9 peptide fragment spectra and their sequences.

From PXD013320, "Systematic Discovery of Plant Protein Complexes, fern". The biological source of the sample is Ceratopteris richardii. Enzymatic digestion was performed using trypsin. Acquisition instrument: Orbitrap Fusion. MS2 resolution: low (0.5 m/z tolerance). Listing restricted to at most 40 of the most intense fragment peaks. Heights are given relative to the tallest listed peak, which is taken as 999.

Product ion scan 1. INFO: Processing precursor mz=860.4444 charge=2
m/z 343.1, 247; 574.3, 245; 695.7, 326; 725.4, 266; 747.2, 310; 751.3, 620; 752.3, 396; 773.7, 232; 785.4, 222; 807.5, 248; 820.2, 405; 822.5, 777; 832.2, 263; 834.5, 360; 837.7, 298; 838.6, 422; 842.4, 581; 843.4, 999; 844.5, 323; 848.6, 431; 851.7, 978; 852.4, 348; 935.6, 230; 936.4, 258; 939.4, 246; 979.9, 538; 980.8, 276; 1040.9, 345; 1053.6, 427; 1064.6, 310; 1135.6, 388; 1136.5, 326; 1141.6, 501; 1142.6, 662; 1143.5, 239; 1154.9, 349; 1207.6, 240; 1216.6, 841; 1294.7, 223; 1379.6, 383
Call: IPDTSAAELAPFVSSSK [90%]
Assigned peaks:
m/z 343.1, 247 = n/a; 574.3, 245 = n/a; 695.7, 326 = n/a; 725.4, 266 = n/a; 747.2, 310 = n/a; 751.3, 620 = y7; 752.3, 396 = n/a; 773.7, 232 = n/a; 785.4, 222 = b8; 807.5, 248 = n/a; 820.2, 405 = n/a; 822.5, 777 = y8; 832.2, 263 = n/a; 834.5, 360 = n/a; 837.7, 298 = n/a; 838.6, 422 = n/a; 842.4, 581 = n/a; 843.4, 999 = n/a; 844.5, 323 = n/a; 848.6, 431 = n/a; 851.7, 978 = precursor-H2O++; 852.4, 348 = n/a; 935.6, 230 = y9; 936.4, 258 = n/a; 939.4, 246 = n/a; 979.9, 538 = n/a; 980.8, 276 = n/a; 1040.9, 345 = n/a; 1053.6, 427 = n/a; 1064.6, 310 = y10; 1135.6, 388 = y11; 1136.5, 326 = y11 iso1; 1141.6, 501 = n/a; 1142.6, 662 = n/a; 1143.5, 239 = n/a; 1154.9, 349 = n/a; 1207.6, 240 = n/a; 1216.6, 841 = n/a; 1294.7, 223 = b13-H2O; 1379.6, 383 = n/a

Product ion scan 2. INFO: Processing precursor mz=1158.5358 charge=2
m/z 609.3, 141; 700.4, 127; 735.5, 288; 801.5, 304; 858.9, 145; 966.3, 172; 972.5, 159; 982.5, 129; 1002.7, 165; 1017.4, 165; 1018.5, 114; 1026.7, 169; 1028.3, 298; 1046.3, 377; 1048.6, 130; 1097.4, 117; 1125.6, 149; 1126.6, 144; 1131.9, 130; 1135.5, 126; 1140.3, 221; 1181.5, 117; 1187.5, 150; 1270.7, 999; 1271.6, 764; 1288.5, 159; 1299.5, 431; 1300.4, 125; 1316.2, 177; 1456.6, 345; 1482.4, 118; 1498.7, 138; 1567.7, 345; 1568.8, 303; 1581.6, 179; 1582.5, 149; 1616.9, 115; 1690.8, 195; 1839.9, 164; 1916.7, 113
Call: M(ox)FEESGYGEPPEIVFWNLR [90%]
Assigned peaks:
m/z 609.3, 141 = n/a; 700.4, 127 = y11++; 735.5, 288 = y5; 801.5, 304 = y13-H2O++; 858.9, 145 = n/a; 966.3, 172 = n/a; 972.5, 159 = n/a; 982.5, 129 = n/a; 1002.7, 165 = n/a; 1017.4, 165 = n/a; 1018.5, 114 = n/a; 1026.7, 169 = n/a; 1028.3, 298 = b9-H2O; 1046.3, 377 = b9; 1048.6, 130 = n/a; 1097.4, 117 = n/a; 1125.6, 149 = n/a; 1126.6, 144 = n/a; 1131.9, 130 = n/a; 1135.5, 126 = n/a; 1140.3, 221 = n/a; 1181.5, 117 = n/a; 1187.5, 150 = n/a; 1270.7, 999 = y10; 1271.6, 764 = y10 iso1; 1288.5, 159 = n/a; 1299.5, 431 = n/a; 1300.4, 125 = n/a; 1316.2, 177 = n/a; 1456.6, 345 = y12; 1482.4, 118 = b13; 1498.7, 138 = n/a; 1567.7, 345 = n/a; 1568.8, 303 = n/a; 1581.6, 179 = b14; 1582.5, 149 = b14 iso1; 1616.9, 115 = n/a; 1690.8, 195 = n/a; 1839.9, 164 = n/a; 1916.7, 113 = n/a

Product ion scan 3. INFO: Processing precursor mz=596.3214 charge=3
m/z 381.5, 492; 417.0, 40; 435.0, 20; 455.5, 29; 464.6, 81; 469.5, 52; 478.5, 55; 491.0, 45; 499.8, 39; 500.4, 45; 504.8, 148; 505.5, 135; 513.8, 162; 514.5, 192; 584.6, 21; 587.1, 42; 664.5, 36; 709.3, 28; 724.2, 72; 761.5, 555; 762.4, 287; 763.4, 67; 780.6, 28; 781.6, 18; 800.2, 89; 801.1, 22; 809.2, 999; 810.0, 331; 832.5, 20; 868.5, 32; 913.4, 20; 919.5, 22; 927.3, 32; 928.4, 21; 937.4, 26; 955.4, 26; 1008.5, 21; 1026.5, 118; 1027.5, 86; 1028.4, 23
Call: AVGIDHFGASAPAGILYK [90%]
Assigned peaks:
m/z 381.5, 492 = y7++; 417.0, 40 = n/a; 435.0, 20 = n/a; 455.5, 29 = n/a; 464.6, 81 = n/a; 469.5, 52 = n/a; 478.5, 55 = b10++; 491.0, 45 = n/a; 499.8, 39 = n/a; 500.4, 45 = n/a; 504.8, 148 = b11-H2O++; 505.5, 135 = n/a; 513.8, 162 = b11++; 514.5, 192 = n/a; 584.6, 21 = n/a; 587.1, 42 = n/a; 664.5, 36 = y6; 709.3, 28 = n/a; 724.2, 72 = y14++; 761.5, 555 = y7; 762.4, 287 = y7 iso1; 763.4, 67 = n/a; 780.6, 28 = y15++; 781.6, 18 = n/a; 800.2, 89 = y16-H2O++; 801.1, 22 = n/a; 809.2, 999 = y16++; 810.0, 331 = n/a; 832.5, 20 = y8; 868.5, 32 = b9; 913.4, 20 = n/a; 919.5, 22 = y9; 927.3, 32 = n/a; 928.4, 21 = n/a; 937.4, 26 = n/a; 955.4, 26 = b10; 1008.5, 21 = b11-H2O; 1026.5, 118 = b11; 1027.5, 86 = b11 iso1; 1028.4, 23 = n/a

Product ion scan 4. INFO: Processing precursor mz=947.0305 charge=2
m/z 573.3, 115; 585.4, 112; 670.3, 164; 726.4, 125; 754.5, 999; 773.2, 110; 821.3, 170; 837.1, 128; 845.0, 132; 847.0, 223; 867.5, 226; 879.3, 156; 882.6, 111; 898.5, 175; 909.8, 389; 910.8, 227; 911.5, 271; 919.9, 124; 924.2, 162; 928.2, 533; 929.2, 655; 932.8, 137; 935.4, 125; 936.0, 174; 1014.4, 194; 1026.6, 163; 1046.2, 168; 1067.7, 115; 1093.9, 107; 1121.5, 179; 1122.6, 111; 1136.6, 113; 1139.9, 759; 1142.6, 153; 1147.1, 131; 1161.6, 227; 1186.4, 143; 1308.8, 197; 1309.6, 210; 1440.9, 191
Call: TGVDVLFFFLPGALTAPK [90%]
Assigned peaks:
m/z 573.3, 115 = n/a; 585.4, 112 = b6; 670.3, 164 = n/a; 726.4, 125 = n/a; 754.5, 999 = y8; 773.2, 110 = n/a; 821.3, 170 = n/a; 837.1, 128 = n/a; 845.0, 132 = n/a; 847.0, 223 = n/a; 867.5, 226 = y9; 879.3, 156 = b8; 882.6, 111 = n/a; 898.5, 175 = n/a; 909.8, 389 = n/a; 910.8, 227 = n/a; 911.5, 271 = n/a; 919.9, 124 = n/a; 924.2, 162 = n/a; 928.2, 533 = n/a; 929.2, 655 = n/a; 932.8, 137 = n/a; 935.4, 125 = n/a; 936.0, 174 = n/a; 1014.4, 194 = y10; 1026.6, 163 = b9; 1046.2, 168 = n/a; 1067.7, 115 = n/a; 1093.9, 107 = n/a; 1121.5, 179 = b10-H2O; 1122.6, 111 = b10-H2O iso1; 1136.6, 113 = n/a; 1139.9, 759 = n/a; 1142.6, 153 = n/a; 1147.1, 131 = n/a; 1161.6, 227 = y11; 1186.4, 143 = n/a; 1308.8, 197 = y12; 1309.6, 210 = n/a; 1440.9, 191 = n/a

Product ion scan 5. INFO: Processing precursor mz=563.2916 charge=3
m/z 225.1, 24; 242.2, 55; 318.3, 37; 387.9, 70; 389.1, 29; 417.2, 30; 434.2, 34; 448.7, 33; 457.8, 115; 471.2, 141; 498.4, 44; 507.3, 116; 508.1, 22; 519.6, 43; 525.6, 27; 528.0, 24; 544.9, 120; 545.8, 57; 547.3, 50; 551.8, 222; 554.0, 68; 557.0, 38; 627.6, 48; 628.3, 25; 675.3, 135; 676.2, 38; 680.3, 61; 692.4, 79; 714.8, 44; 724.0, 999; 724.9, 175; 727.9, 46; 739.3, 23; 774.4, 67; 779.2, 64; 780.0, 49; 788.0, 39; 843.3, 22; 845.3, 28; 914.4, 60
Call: RLQSDDQAVQLEASK [99%]
Assigned peaks:
m/z 225.1, 24 = n/a; 242.2, 55 = a2; 318.3, 37 = n/a; 387.9, 70 = y7++; 389.1, 29 = n/a; 417.2, 30 = y4-NH3; 434.2, 34 = y4; 448.7, 33 = n/a; 457.8, 115 = b8++; 471.2, 141 = n/a; 498.4, 44 = n/a; 507.3, 116 = b9++; 508.1, 22 = n/a; 519.6, 43 = n/a; 525.6, 27 = n/a; 528.0, 24 = n/a; 544.9, 120 = y10++; 545.8, 57 = n/a; 547.3, 50 = y5; 551.8, 222 = n/a; 554.0, 68 = n/a; 557.0, 38 = n/a; 627.6, 48 = n/a; 628.3, 25 = n/a; 675.3, 135 = y6; 676.2, 38 = y6 iso1; 680.3, 61 = n/a; 692.4, 79 = b12++; 714.8, 44 = n/a; 724.0, 999 = n/a; 724.9, 175 = n/a; 727.9, 46 = b13++; 739.3, 23 = n/a; 774.4, 67 = y7; 779.2, 64 = n/a; 780.0, 49 = n/a; 788.0, 39 = n/a; 843.3, 22 = b7; 845.3, 28 = y8; 914.4, 60 = b8

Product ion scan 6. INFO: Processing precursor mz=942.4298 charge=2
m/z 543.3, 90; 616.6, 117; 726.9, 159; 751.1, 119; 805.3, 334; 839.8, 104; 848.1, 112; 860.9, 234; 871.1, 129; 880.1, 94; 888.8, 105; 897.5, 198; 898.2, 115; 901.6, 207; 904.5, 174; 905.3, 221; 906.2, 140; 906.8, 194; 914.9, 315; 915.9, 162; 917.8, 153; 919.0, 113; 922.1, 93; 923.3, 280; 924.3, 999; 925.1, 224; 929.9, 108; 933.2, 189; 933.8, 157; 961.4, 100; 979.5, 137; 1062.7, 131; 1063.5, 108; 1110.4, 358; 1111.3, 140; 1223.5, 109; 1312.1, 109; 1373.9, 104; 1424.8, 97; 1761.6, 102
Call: QQFEQIGM(ox)TPEEM(ox)VGK [90%]
Assigned peaks:
m/z 543.3, 90 = n/a; 616.6, 117 = n/a; 726.9, 159 = n/a; 751.1, 119 = n/a; 805.3, 334 = y7; 839.8, 104 = n/a; 848.1, 112 = n/a; 860.9, 234 = n/a; 871.1, 129 = n/a; 880.1, 94 = n/a; 888.8, 105 = n/a; 897.5, 198 = n/a; 898.2, 115 = n/a; 901.6, 207 = n/a; 904.5, 174 = n/a; 905.3, 221 = n/a; 906.2, 140 = n/a; 906.8, 194 = n/a; 914.9, 315 = n/a; 915.9, 162 = n/a; 917.8, 153 = n/a; 919.0, 113 = n/a; 922.1, 93 = n/a; 923.3, 280 = n/a; 924.3, 999 = n/a; 925.1, 224 = n/a; 929.9, 108 = n/a; 933.2, 189 = precursor-H2O++; 933.8, 157 = n/a; 961.4, 100 = b8-NH3; 979.5, 137 = n/a; 1062.7, 131 = n/a; 1063.5, 108 = n/a; 1110.4, 358 = y10; 1111.3, 140 = y10 iso1; 1223.5, 109 = y11; 1312.1, 109 = n/a; 1373.9, 104 = n/a; 1424.8, 97 = n/a; 1761.6, 102 = n/a

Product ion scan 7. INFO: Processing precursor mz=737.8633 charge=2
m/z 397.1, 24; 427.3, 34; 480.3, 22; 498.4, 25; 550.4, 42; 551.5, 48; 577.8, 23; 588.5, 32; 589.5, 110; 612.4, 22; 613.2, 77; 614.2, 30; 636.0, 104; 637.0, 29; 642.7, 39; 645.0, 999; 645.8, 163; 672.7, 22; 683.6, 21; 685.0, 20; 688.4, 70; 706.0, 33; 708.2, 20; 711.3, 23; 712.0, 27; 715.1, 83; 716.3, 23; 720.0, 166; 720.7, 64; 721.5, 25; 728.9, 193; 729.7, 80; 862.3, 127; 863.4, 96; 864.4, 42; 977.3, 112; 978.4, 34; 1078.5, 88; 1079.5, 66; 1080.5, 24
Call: VSPLTDPNM(ox)LESR [90%]
Assigned peaks:
m/z 397.1, 24 = b4; 427.3, 34 = n/a; 480.3, 22 = n/a; 498.4, 25 = b5; 550.4, 42 = n/a; 551.5, 48 = n/a; 577.8, 23 = n/a; 588.5, 32 = n/a; 589.5, 110 = n/a; 612.4, 22 = n/a; 613.2, 77 = b6; 614.2, 30 = b6 iso1; 636.0, 104 = y11-H2O++; 637.0, 29 = n/a; 642.7, 39 = n/a; 645.0, 999 = y11++; 645.8, 163 = n/a; 672.7, 22 = n/a; 683.6, 21 = n/a; 685.0, 20 = n/a; 688.4, 70 = y12++; 706.0, 33 = n/a; 708.2, 20 = n/a; 711.3, 23 = n/a; 712.0, 27 = n/a; 715.1, 83 = n/a; 716.3, 23 = n/a; 720.0, 166 = n/a; 720.7, 64 = n/a; 721.5, 25 = n/a; 728.9, 193 = precursor-H2O++; 729.7, 80 = n/a; 862.3, 127 = y7; 863.4, 96 = n/a; 864.4, 42 = n/a; 977.3, 112 = y8; 978.4, 34 = y8 iso1; 1078.5, 88 = y9; 1079.5, 66 = y9 iso1; 1080.5, 24 = n/a

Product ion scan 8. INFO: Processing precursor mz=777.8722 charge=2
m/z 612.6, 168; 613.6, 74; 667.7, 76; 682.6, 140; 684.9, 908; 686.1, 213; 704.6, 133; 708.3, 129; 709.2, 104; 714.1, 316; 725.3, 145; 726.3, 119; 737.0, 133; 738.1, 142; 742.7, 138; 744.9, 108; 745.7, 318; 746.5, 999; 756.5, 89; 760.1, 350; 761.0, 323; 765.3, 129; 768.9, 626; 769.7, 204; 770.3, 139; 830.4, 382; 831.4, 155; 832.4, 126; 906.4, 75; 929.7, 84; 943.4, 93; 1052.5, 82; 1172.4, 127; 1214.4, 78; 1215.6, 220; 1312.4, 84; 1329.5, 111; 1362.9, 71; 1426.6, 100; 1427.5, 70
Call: KPDYTADDM(ox)ILEK [90%]
Assigned peaks:
m/z 612.6, 168 = n/a; 613.6, 74 = n/a; 667.7, 76 = n/a; 682.6, 140 = n/a; 684.9, 908 = n/a; 686.1, 213 = n/a; 704.6, 133 = n/a; 708.3, 129 = n/a; 709.2, 104 = n/a; 714.1, 316 = y12++; 725.3, 145 = n/a; 726.3, 119 = n/a; 737.0, 133 = n/a; 738.1, 142 = n/a; 742.7, 138 = n/a; 744.9, 108 = n/a; 745.7, 318 = n/a; 746.5, 999 = n/a; 756.5, 89 = n/a; 760.1, 350 = n/a; 761.0, 323 = n/a; 765.3, 129 = n/a; 768.9, 626 = precursor-H2O++; 769.7, 204 = n/a; 770.3, 139 = n/a; 830.4, 382 = n/a; 831.4, 155 = n/a; 832.4, 126 = n/a; 906.4, 75 = b8; 929.7, 84 = n/a; 943.4, 93 = n/a; 1052.5, 82 = n/a; 1172.4, 127 = n/a; 1214.4, 78 = y10; 1215.6, 220 = n/a; 1312.4, 84 = n/a; 1329.5, 111 = y11; 1362.9, 71 = n/a; 1426.6, 100 = y12; 1427.5, 70 = y12 iso1

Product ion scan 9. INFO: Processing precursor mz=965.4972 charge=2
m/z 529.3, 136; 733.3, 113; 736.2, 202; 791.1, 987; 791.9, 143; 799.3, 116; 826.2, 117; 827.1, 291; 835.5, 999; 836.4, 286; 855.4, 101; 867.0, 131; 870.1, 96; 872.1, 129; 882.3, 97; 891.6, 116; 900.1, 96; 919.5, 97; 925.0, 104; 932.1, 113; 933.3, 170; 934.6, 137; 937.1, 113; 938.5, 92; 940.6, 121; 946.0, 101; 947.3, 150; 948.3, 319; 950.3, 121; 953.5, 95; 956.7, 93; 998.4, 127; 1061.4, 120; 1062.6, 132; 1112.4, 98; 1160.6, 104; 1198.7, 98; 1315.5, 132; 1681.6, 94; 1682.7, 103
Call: FLPNGQLVEAQGFPQER [90%]
Assigned peaks:
m/z 529.3, 136 = y4 or b5; 733.3, 113 = y6; 736.2, 202 = n/a; 791.1, 987 = n/a; 791.9, 143 = n/a; 799.3, 116 = n/a; 826.2, 117 = n/a; 827.1, 291 = n/a; 835.5, 999 = y15++; 836.4, 286 = n/a; 855.4, 101 = n/a; 867.0, 131 = n/a; 870.1, 96 = n/a; 872.1, 129 = n/a; 882.3, 97 = n/a; 891.6, 116 = n/a; 900.1, 96 = n/a; 919.5, 97 = n/a; 925.0, 104 = n/a; 932.1, 113 = n/a; 933.3, 170 = n/a; 934.6, 137 = n/a; 937.1, 113 = n/a; 938.5, 92 = n/a; 940.6, 121 = n/a; 946.0, 101 = n/a; 947.3, 150 = n/a; 948.3, 319 = n/a; 950.3, 121 = n/a; 953.5, 95 = n/a; 956.7, 93 = precursor-H2O++; 998.4, 127 = b9; 1061.4, 120 = y9; 1062.6, 132 = n/a; 1112.4, 98 = n/a; 1160.6, 104 = y10; 1198.7, 98 = n/a; 1315.5, 132 = n/a; 1681.6, 94 = n/a; 1682.7, 103 = n/a